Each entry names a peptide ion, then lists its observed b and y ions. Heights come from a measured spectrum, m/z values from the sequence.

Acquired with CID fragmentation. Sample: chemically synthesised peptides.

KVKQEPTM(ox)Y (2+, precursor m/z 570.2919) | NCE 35
<pre>
#1 pk 182.081 3 <y1>
#2 pk 228.171 10 <b2>
#3 pk 329.117 27 <y2>
#4 pk 356.266 19 <b3>
#5 pk 406.237 7 <b7^2>
#6 pk 430.164 20 <y3>
#7 pk 456.710 21 <y7^2>
#8 pk 479.755 70 <b8^2>
#9 pk 484.324 11 <b4>
#10 pk 506.244 2 <y8^2>
#11 pk 527.217 100 <y4>
#12 pk 613.367 71 <b5>
#13 pk 656.260 8 <y5>
#14 pk 710.420 5 <b6>
#15 pk 784.318 11 <y6>
#16 pk 811.467 34 <b7>
#17 pk 912.413 52 <y7>
#18 pk 958.503 3 <b8>
#19 pk 1011.482 37 <y8>
</pre>

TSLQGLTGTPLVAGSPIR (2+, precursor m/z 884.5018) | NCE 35
<pre>
#1 pk 385.256 11 <y3>
#2 pk 430.230 6 <b4>
#3 pk 472.288 8 <y4>
#4 pk 487.251 2 <b5>
#5 pk 529.309 24 <y5>
#6 pk 600.346 69 <y6>
#7 pk 699.415 13 <y7>
#8 pk 701.383 16 <b7>
#9 pk 733.920 18 <y15^2>
#10 pk 758.404 8 <b8>
#11 pk 790.462 12 <y16^2>
#12 pk 812.499 2 <y8>
#13 pk 859.452 27 <b9>
#14 pk 909.552 100 <y9>
#15 pk 1010.599 22 <y10>
#16 pk 1067.621 74 <y11>
#17 pk 1069.589 16 <b11>
#18 pk 1168.668 82 <y12>
#19 pk 1239.694 9 <b13>
#20 pk 1281.753 6 <y13>
#21 pk 1296.716 2 <b14>
#22 pk 1338.774 22 <y14>
#23 pk 1383.748 8 <b15>
#24 pk 1593.885 2 <b17>
</pre>

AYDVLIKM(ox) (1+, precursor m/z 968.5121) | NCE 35
<pre>
#1 pk 294.148 18 <y2>
#2 pk 350.135 11 <b3>
#3 pk 407.232 17 <y3>
#4 pk 449.203 15 <b4>
#5 pk 520.316 11 <y4>
#6 pk 562.287 77 <b5>
#7 pk 619.385 18 <y5>
#8 pk 675.371 100 <b6>
#9 pk 734.412 6 <y6>
#10 pk 803.466 55 <b7>
</pre>

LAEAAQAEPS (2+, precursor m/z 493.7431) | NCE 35
<pre>
#1 pk 185.128 2 <b2>
#2 pk 203.103 74 <y2>
#3 pk 314.171 3 <b3>
#4 pk 332.145 6 <y3>
#5 pk 385.208 3 <b4>
#6 pk 403.182 13 <y4>
#7 pk 456.245 14 <b5>
#8 pk 531.241 13 <y5>
#9 pk 584.304 18 <b6>
#10 pk 602.278 3 <y6>
#11 pk 655.341 10 <b7>
#12 pk 673.315 2 <y7>
#13 pk 784.384 100 <b8>
#14 pk 802.358 1 <y8>
</pre>

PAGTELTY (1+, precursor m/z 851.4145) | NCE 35
<pre>
#1 pk 283.129 3 <y2>
#2 pk 327.166 13 <b4>
#3 pk 396.213 2 <y3>
#4 pk 456.209 46 <b5>
#5 pk 525.255 5 <y4>
#6 pk 569.293 100 <b6>
#7 pk 626.303 8 <y5>
#8 pk 670.341 82 <b7>
#9 pk 683.325 3 <y6>
#10 pk 754.362 3 <y7>
</pre>

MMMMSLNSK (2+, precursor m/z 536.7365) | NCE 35
<pre>
#1 pk 234.145 2 <y2>
#2 pk 263.088 28 <b2>
#3 pk 348.188 5 <y3>
#4 pk 394.129 14 <b3>
#5 pk 405.696 5 <y7^2>
#6 pk 461.272 6 <y4>
#7 pk 471.216 3 <y8^2>
#8 pk 525.169 5 <b4>
#9 pk 548.304 20 <y5>
#10 pk 612.201 2 <b5>
#11 pk 679.344 30 <y6>
#12 pk 725.285 2 <b6>
#13 pk 810.385 100 <y7>
#14 pk 839.328 2 <b7>
#15 pk 941.425 13 <y8>
</pre>

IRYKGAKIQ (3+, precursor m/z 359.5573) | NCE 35
<pre>
#1 pk 147.076 29 <y1>
#2 pk 194.631 3 <y3^2>
#3 pk 230.150 7 <y4^2>
#4 pk 258.661 8 <y5^2>
#5 pk 260.160 5 <y2>
#6 pk 270.192 42 <b2>
#7 pk 281.179 93 <b4^2>
#8 pk 309.690 19 <b5^2>
#9 pk 322.708 19 <y6^2>
#10 pk 345.208 36 <b6^2>
#11 pk 388.255 81 <y3>
#12 pk 404.240 10 <y7^2>
#13 pk 409.256 10 <b7^2>
#14 pk 433.256 34 <b3>
#15 pk 459.293 29 <y4>
#16 pk 465.798 63 <b8^2>
#17 pk 482.290 44 <y8^2>
#18 pk 516.314 100 <y5>
#19 pk 561.351 61 <b4>
#20 pk 618.372 3 <b5>
#21 pk 689.409 7 <b6>
#22 pk 817.504 3 <b7>
</pre>

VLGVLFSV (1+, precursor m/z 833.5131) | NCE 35
<pre>
#1 pk 270.181 7 <b3>
#2 pk 352.187 3 <y3>
#3 pk 369.250 12 <b4>
#4 pk 465.271 14 <y4>
#5 pk 482.334 34 <b5>
#6 pk 564.339 4 <y5>
#7 pk 621.361 12 <y6>
#8 pk 629.402 100 <b6>
#9 pk 716.434 43 <b7>
#10 pk 734.445 8 <y7>
</pre>

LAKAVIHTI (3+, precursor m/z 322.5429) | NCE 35
<pre>
#1 pk 132.102 2 <y1>
#2 pk 157.115 3 <b3^2>
#3 pk 185.128 3 <b2>
#4 pk 233.150 4 <y2>
#5 pk 242.150 6 <y4^2>
#6 pk 291.684 2 <y5^2>
#7 pk 367.240 5 <b7^2>
#8 pk 370.208 4 <y3>
#9 pk 391.250 9 <y7^2>
#10 pk 417.763 29 <b8^2>
#11 pk 426.769 100 <y8^2>
#12 pk 483.329 9 <b5>
#13 pk 653.398 1 <y6>
</pre>

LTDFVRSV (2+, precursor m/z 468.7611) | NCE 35
<pre>
#1 pk 205.118 4 <y2>
#2 pk 215.139 23 <b2>
#3 pk 330.166 7 <b3>
#4 pk 361.219 14 <y3>
#5 pk 410.222 10 <b7^2>
#6 pk 412.219 2 <y7^2>
#7 pk 460.288 100 <y4>
#8 pk 477.234 2 <b4>
#9 pk 576.303 5 <b5>
#10 pk 607.356 15 <y5>
#11 pk 722.383 68 <y6>
#12 pk 732.404 8 <b6>
#13 pk 819.436 6 <b7>
#14 pk 823.431 7 <y7>
</pre>

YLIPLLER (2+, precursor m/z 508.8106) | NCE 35
<pre>
#1 pk 277.155 52 <b2>
#2 pk 314.195 2 <y5^2>
#3 pk 370.737 13 <y6^2>
#4 pk 390.239 36 <b3>
#5 pk 627.382 100 <y5>
#6 pk 740.466 30 <y6>
</pre>

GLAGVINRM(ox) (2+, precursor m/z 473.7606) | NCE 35
<pre>
#1 pk 166.053 5 <y1>
#2 pk 171.113 5 <b2>
#3 pk 242.150 8 <b3>
#4 pk 299.171 6 <b4>
#5 pk 322.154 6 <y2>
#6 pk 324.679 1 <y5^2>
#7 pk 353.189 4 <y6^2>
#8 pk 388.708 43 <y7^2>
#9 pk 391.238 2 <b8^2>
#10 pk 398.240 62 <b5>
#11 pk 436.197 31 <y3>
#12 pk 445.250 1 <y8^2>
#13 pk 511.324 19 <b6>
#14 pk 549.281 100 <y4>
#15 pk 625.367 2 <b7>
#16 pk 648.350 8 <y5>
#17 pk 705.371 23 <y6>
#18 pk 776.408 9 <y7>
#19 pk 781.468 10 <b8>
</pre>

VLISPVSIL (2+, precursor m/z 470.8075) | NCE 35
<pre>
#1 pk 213.160 7 <b2>
#2 pk 245.186 100 <y2>
#3 pk 326.244 11 <b3>
#4 pk 332.218 8 <y3>
#5 pk 413.276 32 <b4>
#6 pk 431.286 2 <y4>
#7 pk 528.339 28 <y5>
#8 pk 609.397 18 <b6>
#9 pk 615.371 19 <y6>
#10 pk 696.429 21 <b7>
#11 pk 728.455 5 <y7>
#12 pk 809.513 72 <b8>
</pre>

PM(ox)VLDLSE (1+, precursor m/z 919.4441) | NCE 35
<pre>
#1 pk 344.164 27 <b3>
#2 pk 457.248 45 <b4>
#3 pk 463.203 1 <y4>
#4 pk 572.275 100 <b5>
#5 pk 576.288 4 <y5>
#6 pk 675.356 20 <y6>
#7 pk 685.359 95 <b6>
#8 pk 772.391 69 <b7>
#9 pk 822.391 3 <y7>
</pre>